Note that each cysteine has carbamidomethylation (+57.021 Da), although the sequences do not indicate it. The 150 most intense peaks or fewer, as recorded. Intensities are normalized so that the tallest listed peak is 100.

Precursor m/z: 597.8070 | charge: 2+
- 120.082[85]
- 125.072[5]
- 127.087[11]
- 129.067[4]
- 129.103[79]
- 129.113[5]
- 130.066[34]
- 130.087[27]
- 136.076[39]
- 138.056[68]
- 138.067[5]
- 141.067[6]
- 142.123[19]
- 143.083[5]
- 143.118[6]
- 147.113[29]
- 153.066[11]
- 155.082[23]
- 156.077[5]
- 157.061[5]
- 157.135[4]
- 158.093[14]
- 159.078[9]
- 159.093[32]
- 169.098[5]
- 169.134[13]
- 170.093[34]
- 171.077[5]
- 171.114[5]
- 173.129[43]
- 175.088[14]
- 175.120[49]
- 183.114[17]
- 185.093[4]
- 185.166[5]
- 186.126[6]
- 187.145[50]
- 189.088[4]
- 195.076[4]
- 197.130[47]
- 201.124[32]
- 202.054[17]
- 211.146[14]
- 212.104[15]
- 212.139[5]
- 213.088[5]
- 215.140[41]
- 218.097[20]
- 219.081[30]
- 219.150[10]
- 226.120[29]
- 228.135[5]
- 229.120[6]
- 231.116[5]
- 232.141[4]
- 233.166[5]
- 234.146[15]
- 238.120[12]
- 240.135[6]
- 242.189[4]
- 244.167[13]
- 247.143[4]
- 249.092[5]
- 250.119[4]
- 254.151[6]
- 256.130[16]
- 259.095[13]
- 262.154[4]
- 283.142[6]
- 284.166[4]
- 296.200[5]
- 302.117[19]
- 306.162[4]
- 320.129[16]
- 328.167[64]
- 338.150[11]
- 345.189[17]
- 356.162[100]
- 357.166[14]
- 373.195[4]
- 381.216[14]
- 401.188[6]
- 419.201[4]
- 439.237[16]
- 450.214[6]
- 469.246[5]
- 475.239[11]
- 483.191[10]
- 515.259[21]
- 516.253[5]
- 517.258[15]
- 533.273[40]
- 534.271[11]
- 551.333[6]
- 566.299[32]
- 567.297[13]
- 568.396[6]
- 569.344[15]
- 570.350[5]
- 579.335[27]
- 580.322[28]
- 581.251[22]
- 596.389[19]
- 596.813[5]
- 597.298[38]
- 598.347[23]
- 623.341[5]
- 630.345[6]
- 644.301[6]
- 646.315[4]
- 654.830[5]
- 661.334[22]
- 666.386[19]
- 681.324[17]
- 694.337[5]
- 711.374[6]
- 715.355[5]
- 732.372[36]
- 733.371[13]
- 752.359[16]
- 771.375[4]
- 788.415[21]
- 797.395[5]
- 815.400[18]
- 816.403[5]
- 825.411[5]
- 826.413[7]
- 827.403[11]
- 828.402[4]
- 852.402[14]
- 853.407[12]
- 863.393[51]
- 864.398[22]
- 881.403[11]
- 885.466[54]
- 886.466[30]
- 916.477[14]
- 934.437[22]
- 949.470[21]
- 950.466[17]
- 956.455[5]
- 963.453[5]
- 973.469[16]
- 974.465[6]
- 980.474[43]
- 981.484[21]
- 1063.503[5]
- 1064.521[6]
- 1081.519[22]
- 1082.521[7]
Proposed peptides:
  ITVT[+27.9949]ADGQFSK, 0.90
Modified residues: formylation on T4; Theoretical neutral mass: 1193.5928 Da; Precursor mass error: +5.5 ppm; Cleavages seen: 9 of 10; Observed mass: 1193.599 Da; Order not fixed by the main ion series: G7-Q8
Explained peaks: 120.082 immonium F, 129.103 y1-H2O, 130.087 y1-NH3, 147.113 y1, 187.145 a2, 197.130 b2-H2O, 215.140 b2, 234.146 y2, 296.200 b3-H2O, 381.216 y3, 566.299 y5, 567.297 y5 iso1, 681.324 y6, 752.359 y7, 863.393 y8-H2O, 864.398 y8-H2O iso1, 881.403 y8, 963.453 y9-NH3, 980.474 y9, 981.484 y9 iso1, 1063.503 y10-H2O, 1081.519 y10, 1082.521 y10 iso1

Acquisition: This sample is of Arabidopsis thaliana origin. Recorded for this sample: strain: Col-0; genotype: wild type; material: seedlings (cotyledons); treatment: lincomycin; time: 6 days after sowing; extract: soluble protein fraction. The digest was prepared with trypsin. Instrument | Q Exactive.